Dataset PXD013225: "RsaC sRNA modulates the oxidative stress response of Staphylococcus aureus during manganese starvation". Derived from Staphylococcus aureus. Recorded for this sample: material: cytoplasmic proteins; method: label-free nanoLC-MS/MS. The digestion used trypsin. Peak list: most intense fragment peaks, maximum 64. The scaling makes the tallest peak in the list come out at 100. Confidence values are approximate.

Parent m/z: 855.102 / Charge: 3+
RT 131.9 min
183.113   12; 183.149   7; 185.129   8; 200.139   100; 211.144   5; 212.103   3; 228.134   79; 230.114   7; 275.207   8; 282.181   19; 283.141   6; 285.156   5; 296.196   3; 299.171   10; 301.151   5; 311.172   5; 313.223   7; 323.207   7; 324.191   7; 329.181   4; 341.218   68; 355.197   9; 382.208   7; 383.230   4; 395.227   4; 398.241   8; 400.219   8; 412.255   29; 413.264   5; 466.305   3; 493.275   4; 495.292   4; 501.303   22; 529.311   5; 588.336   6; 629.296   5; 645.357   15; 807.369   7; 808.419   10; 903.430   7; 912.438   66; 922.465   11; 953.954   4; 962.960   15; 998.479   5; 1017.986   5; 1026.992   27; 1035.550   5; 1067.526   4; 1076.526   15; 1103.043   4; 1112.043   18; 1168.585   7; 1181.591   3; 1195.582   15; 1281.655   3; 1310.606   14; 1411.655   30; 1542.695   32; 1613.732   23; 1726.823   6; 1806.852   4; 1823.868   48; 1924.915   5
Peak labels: 275.207 (y2+); 501.303 (y4+); 588.336 (y5+); 645.357 (y6+); 808.419 (y7+); 922.465 (y8+); 1035.550 (y9+); 1195.582 (y10+); 1310.606 (y11+); 1411.655 (y12+); 1542.695 (y13+); 1613.732 (y14+); 807.369 (y14++); 1726.823 (y15+); 1823.868 (y16+); 912.438 (y16++); 1924.915 (y17+); 962.960 (y17++); 998.479 (y18++); 1026.992 (y19++); 1076.526 (y20++); 1112.043 (y21++); 1168.585 (y22++); 228.134 (b2+); 341.218 (b3+); 412.255 (b4+); 1806.852 (y16-NH3+); 903.430 (y16-H2O++); 953.954 (y17-H2O++); 1017.986 (y19-H2O++); 1067.526 (y20-H2O++); 1103.043 (y21-H2O++); 323.207 (b3-H2O+); 324.191 (b3-NH3+); 395.227 (b4-NH3+); 200.139 (a2+); 313.223 (a3+); 183.149 (int PL-CO); 185.129 (int IA); 211.144 (int PL); 212.103 (int GAT-H2O); 230.114 (int GAT); 282.181 (int PLA); 299.171 (int AVGA); 329.181 (int VGAT); 355.197 (int PEK); 383.230 (int ATPL); 629.296 (int PLAMTD)
Possible identities:
* NLIAVGATPLAMTDC[Carbamidomethyl]LNYGSPEKK [high]
Mods: carbamidomethylation on C15
Chemical formula: C111H183N29O36S2
Share of listed intensity explained: 90%
Bonds covered: 20 of 23
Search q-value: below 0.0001
Source protein: Phosphoribosylformylglycinamidine synthase subunit PurL (purL, P65900)
Taxon: Staphylococcus aureus
Neutral mass: 2562.284 Da